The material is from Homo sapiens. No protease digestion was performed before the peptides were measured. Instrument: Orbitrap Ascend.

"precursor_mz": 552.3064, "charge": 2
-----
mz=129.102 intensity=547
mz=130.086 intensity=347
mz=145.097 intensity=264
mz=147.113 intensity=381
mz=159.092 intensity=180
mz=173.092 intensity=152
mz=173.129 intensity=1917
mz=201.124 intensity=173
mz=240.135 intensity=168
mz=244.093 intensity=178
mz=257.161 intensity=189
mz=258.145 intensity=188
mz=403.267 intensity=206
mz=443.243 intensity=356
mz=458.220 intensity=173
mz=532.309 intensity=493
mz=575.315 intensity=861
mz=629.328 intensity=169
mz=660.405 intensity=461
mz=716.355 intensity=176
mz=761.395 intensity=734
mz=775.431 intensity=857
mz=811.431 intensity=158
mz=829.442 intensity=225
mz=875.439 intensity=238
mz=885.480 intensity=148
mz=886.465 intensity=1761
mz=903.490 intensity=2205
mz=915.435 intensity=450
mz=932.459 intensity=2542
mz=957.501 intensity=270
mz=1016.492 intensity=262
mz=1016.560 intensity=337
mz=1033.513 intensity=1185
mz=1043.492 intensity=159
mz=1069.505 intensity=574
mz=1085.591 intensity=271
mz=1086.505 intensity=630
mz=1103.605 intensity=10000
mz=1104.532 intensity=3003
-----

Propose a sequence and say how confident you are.
#1 SIQDKGSIQK (very strong)

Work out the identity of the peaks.
| m/z | ion |
|---|---|
| 1103.61 | precursor |
| 903.49 | y8 |
| 173.13 | a2 |
| 886.47 | y8-NH3 |
| 775.43 | y7 |
| 129.10 | y1-H2O |
| 532.31 | y5 |
| 660.41 | y6 |
| 147.11 | y1 |
| 443.24 | y8-H2O++ |
| 130.09 | y1-NH3 |
| 957.50 | b9 |
| 829.44 | b8 |
| 257.16 | y2-H2O |
| 258.15 | y2-NH3 |
| 716.36 | b7 |
| 201.12 | b2 |
| 629.33 | b6 |
| 811.43 | b8-H2O |
| 885.48 | y8-H2O |
Probably co-isolated: ATGNWGDQKK [z=2] - b2 173.09, y3 403.27, y5 575.32, y6 761.40, y7 875.44, y8 932.46, y9 1033.51